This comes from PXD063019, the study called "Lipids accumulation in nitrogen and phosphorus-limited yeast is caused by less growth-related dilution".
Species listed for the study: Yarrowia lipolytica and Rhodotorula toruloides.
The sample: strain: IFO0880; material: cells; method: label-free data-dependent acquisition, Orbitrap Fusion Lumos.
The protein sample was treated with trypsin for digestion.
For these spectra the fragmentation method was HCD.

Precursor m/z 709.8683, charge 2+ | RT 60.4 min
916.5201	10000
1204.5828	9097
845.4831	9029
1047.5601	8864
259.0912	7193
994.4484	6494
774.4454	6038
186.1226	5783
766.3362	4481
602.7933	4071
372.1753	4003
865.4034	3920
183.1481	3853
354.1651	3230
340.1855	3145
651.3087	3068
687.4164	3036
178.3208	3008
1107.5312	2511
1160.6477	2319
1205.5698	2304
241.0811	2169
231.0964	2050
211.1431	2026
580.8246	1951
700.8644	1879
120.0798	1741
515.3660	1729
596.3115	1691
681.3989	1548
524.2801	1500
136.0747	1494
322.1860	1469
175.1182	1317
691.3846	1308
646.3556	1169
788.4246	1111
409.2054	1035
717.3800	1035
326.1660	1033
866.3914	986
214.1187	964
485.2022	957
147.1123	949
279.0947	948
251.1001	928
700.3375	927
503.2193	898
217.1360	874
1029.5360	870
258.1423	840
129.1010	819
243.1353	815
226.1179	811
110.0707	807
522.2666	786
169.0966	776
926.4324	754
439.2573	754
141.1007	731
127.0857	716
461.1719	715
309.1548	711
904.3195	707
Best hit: EEIMAASGDVIRK - 0.99
Mods: none
Monoisotopic mass: 1417.7235 Da
Matched intensity: 45%
Bond coverage: 8 of 12
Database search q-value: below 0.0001
Specificity: one end was not made by the enzyme
Fragment matches: 147.11: y1; 515.37: y4; 687.42: y6; 774.45: y7; 845.48: y8; 916.52: y9; 1047.56: y10; 524.28: y10^2+; 1160.65: y11; 580.82: y11^2+; 259.09: b2; 372.18: b3; 503.22: b4; 129.10: y1-H2O; 241.08: b2-H2O; 354.17: b3-H2O; 485.20: b4-H2O; 231.10: a2; 700.86: parent-H2O^2+; 243.14: internal-EI